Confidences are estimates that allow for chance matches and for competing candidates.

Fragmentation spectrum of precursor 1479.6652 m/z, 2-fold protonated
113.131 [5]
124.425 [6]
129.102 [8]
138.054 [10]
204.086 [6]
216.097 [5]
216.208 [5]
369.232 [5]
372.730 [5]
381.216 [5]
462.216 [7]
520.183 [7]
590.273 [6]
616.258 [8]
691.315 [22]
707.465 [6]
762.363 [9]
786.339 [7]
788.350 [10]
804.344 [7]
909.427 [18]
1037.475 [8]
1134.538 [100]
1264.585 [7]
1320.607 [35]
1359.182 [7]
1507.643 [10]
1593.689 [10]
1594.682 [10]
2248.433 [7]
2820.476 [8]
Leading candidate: GVQSTEDSPTLSYSWGEPGAFATQDEAK, 0.90
Mods: none
Theoretical neutral mass: 2957.3203 Da
Matched intensity: 71%
Cleavages seen: 10 of 27
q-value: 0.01
Identified fragments: 129.102 is a2, 216.097 is int(QS), 462.216 is y4, 590.273 is y5, 691.315 is y6, 762.363 is y7, 786.339 is b8-H2O, 788.350 is y15-H2O²⁺, 804.344 is b8, 909.427 is y8, 1037.475 is y10, 1134.538 is y11, 1320.607 is y13, 1593.689 is y15, 1594.682 is y15 13C

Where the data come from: The sample analysed here came from Chlorella vulgaris. The proteins underwent trypsin digestion. The measurements used Q Exactive as the mass spectrometer and HCD for fragmentation.